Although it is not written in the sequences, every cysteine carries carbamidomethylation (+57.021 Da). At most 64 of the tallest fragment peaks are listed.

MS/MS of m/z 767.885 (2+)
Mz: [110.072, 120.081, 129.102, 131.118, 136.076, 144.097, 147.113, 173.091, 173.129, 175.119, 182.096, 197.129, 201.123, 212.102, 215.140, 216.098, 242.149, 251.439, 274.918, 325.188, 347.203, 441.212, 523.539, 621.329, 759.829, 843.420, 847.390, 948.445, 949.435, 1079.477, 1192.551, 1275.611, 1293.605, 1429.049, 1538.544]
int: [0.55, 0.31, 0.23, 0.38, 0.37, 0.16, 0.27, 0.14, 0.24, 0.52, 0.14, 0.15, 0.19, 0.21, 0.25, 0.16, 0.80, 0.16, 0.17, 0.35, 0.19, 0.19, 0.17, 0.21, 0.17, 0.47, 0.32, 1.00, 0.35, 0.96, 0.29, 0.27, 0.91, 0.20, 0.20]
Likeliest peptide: LQTLMTENQETAR
Probability: 99%
Theoretical neutral mass: 1533.7457 Da
Cleavages seen: 7 of 12
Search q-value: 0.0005
Precursor neutral mass: 1533.755 Da
Order not fixed by the main ion series: L1-Q2, E7-E10, T11-A12
Ion assignments: {"internal-TA": 173.091, "y1": 175.119, "internal-TL-H2O": 197.129, "internal-TL": 215.140, "b2": 242.149, "b3-H2O": 325.188, "y3": 347.203, "y7": 847.390, "y8": 948.445, "y9": 1079.477, "y10": 1192.551, "y11": 1293.605}

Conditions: Peptides were produced with trypsin as the protease. Fragmentation was carried out by HCD.